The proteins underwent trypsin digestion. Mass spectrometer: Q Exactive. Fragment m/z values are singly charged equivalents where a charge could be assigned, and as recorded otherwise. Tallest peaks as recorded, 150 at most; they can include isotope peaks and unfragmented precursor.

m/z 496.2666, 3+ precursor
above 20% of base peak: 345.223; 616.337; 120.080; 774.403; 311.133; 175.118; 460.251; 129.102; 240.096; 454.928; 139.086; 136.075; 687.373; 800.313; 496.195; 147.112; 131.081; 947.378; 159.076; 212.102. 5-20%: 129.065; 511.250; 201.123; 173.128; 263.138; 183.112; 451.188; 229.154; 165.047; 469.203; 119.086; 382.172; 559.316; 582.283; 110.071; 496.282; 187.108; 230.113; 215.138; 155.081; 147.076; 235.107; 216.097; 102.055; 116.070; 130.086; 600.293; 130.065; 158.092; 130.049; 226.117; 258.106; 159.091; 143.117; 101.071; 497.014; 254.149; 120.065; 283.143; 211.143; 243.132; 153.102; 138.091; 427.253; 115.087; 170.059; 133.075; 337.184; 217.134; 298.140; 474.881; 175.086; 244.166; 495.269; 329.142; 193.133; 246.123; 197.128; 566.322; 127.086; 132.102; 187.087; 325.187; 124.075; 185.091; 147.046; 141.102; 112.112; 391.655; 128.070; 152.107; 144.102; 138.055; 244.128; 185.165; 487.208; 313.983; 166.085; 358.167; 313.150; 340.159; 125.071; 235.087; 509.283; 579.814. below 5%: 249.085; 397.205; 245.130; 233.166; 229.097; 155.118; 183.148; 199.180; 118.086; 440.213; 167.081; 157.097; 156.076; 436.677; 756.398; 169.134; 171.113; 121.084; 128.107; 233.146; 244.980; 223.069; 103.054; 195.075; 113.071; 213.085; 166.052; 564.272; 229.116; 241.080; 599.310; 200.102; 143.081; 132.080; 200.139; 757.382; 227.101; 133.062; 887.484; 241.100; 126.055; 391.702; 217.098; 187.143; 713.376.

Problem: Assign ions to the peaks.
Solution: 175.118 y1 +R; 345.223 y3 +GL; 460.251 y4 +D; 559.316 y5 +V; 616.337 y6 +G; 774.403 y8 +AS; 887.484 y9 +I; 579.814 y12^2+ +ASL; 258.106 b2 +EQ; 329.142 b3 +A; 487.208 b5 +AS; 600.293 b6 +L; 713.376 b7 +I; 158.092 y1-NH3; 599.310 y6-NH3; 756.398 y8-H2O; 757.382 y8-NH3; 240.096 b2-H2O; 241.080 b2-NH3; 311.133 b3-H2O; 382.172 b4-H2O; 469.203 b5-H2O; 582.283 b6-H2O; 102.055 a1; 230.113 a2; 216.097 internal ASG; 226.117 internal SGV-H2O; 244.128 internal SGV; 358.167 internal QAAS; 101.071 imm. Q; 217.098 internal ASG 13C; 241.100 b2-H2O 13C

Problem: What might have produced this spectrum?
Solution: {"EQAASLIASGVDGLR": "fairly high, 95%"}

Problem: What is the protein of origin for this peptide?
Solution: Inosine-5'-monophosphate dehydrogenase (DASC09_019600, A0AAV5QJG9, Saccharomycopsis crataegensis), residues 311 to 325.

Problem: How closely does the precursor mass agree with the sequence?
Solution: The m/z calculates to 496.2669, so the error is -0.5 ppm.